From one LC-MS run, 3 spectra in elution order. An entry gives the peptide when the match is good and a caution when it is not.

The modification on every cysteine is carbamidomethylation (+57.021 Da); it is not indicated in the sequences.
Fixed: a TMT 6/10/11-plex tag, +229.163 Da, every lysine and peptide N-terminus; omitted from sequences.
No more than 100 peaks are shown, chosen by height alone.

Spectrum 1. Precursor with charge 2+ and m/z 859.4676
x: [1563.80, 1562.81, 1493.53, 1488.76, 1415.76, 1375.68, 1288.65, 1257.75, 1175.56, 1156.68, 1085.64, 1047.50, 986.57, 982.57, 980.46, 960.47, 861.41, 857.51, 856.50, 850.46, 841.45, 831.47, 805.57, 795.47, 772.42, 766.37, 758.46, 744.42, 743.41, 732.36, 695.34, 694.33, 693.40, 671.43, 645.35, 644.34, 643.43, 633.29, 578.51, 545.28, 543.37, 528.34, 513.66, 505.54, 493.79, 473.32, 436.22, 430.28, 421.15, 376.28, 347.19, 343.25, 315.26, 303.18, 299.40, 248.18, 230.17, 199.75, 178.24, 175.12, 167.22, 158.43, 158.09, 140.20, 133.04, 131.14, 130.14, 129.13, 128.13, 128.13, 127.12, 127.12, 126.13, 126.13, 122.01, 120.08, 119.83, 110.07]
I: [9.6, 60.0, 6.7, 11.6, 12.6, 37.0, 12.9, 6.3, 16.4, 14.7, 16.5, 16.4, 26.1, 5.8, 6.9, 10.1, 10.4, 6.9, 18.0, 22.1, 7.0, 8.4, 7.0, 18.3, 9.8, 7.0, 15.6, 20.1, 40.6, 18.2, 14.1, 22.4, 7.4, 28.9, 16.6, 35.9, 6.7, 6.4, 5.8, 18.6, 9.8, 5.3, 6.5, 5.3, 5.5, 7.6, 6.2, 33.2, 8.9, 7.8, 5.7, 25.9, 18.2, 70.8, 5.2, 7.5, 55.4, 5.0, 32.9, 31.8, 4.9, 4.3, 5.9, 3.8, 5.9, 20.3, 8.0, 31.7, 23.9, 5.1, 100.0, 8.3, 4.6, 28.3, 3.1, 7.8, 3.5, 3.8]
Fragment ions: 175.12: y1, 303.18: y3, 633.29: y7, 732.36: y8, 861.41: y9, 960.47: y10, 1047.50: y11, 1175.56: y12, 1288.65: y13, 1375.68: y14, 343.25: b1, 430.28: b2, 543.37: b3, 671.43: b4, 758.46: b5, 986.57: b7, 1085.64: b8, 1156.68: b9, 1415.76: b12, 158.09: y1-NH3, 315.26: a1, 643.43: a4, 850.46: p-H2O++, 230.17: whole tag, 126.13: reporter ion, 126.13: reporter ion, 127.12: reporter ion, 127.12: reporter ion, 128.13: reporter ion, 128.13: reporter ion, 129.13: reporter ion, 130.14: reporter ion, 131.14: reporter ion
Candidates:
  LSLQSVEVAGSDGAR	near certain
Calculated monoisotopic mass: 1716.9209 Da
Mass error: -0.2 ppm
Cleavages seen: 11 of 14
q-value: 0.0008
Organism: Felis catus
Termini: one end was not made by the enzyme

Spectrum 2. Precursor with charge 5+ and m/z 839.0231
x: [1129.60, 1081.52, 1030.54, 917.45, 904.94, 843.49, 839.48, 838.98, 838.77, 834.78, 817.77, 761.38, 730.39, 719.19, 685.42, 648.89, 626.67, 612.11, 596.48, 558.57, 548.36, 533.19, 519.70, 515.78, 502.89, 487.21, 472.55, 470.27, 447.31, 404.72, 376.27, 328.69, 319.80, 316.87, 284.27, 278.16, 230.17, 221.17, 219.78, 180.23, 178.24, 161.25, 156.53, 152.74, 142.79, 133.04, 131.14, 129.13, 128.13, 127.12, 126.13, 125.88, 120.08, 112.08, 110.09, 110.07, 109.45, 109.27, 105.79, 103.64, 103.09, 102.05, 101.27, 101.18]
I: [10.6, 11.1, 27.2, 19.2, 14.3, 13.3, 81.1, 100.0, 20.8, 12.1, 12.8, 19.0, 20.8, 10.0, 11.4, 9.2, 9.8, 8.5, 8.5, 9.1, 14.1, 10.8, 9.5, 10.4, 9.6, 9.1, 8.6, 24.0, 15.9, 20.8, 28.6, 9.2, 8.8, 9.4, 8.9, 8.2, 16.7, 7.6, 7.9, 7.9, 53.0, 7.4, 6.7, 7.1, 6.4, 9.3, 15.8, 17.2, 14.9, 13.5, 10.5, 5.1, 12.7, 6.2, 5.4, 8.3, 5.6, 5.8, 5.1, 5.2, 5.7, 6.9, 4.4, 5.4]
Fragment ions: 376.27: y1, 447.31: y2, 548.36: y3, 685.42: y4, 761.38: y11++, 904.94: y13++, 917.45: b6, 1030.54: b7, 1129.60: b8, 102.05: imm(E), 110.07: imm(H), 120.08: imm(F), 133.04: imm(C(cam)), 230.17: whole tag, 126.13: reporter ion, 127.12: reporter ion, 128.13: reporter ion, 129.13: reporter ion, 131.14: reporter ion
Candidates:
  TPEVTCLVVDLGPDDSDVQITWFVDNTEMHTAK	toss-up
  TPEVTCLVVDLGPDDSNVQITWFVDNTEMHTAK with an M+1 precursor	toss-up
The evidence is split between these peptides.

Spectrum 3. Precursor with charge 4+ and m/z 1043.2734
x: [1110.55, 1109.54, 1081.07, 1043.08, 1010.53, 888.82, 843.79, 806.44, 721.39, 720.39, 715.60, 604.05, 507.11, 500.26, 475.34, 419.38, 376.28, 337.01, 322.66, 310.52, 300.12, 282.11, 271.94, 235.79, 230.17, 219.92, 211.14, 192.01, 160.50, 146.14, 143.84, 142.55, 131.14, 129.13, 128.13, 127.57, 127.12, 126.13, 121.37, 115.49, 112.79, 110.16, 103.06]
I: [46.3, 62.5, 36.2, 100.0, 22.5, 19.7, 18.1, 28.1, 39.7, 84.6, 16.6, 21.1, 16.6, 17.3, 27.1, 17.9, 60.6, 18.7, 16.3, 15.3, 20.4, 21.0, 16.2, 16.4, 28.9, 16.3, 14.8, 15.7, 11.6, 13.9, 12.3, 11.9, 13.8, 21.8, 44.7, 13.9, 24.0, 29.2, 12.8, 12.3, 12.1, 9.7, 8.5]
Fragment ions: 376.28: y1, 475.34: y2, 806.44: y5, 1010.53: y7, 720.39: b4, 1109.54: b7, 282.11: PDS-H2O internal, 300.12: PDS internal, 230.17: whole tag, 126.13: reporter ion, 127.12: reporter ion, 128.13: reporter ion, 129.13: reporter ion, 131.14: reporter ion, 721.39: b4 isotope, 1110.55: b7 isotope
Candidates:
  NYNVPYEPDSVVMAEAPPGIETDLIDVGFTDDVK with an M+2 precursor	toss-up

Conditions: Taxon: Felis catus. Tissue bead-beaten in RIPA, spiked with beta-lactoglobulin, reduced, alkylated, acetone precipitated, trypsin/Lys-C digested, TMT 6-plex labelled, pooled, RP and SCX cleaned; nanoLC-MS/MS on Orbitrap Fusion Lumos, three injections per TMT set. Recorded for this sample: material: kidney cortex. Digestion: trypsin. Instrument: Orbitrap Fusion Lumos.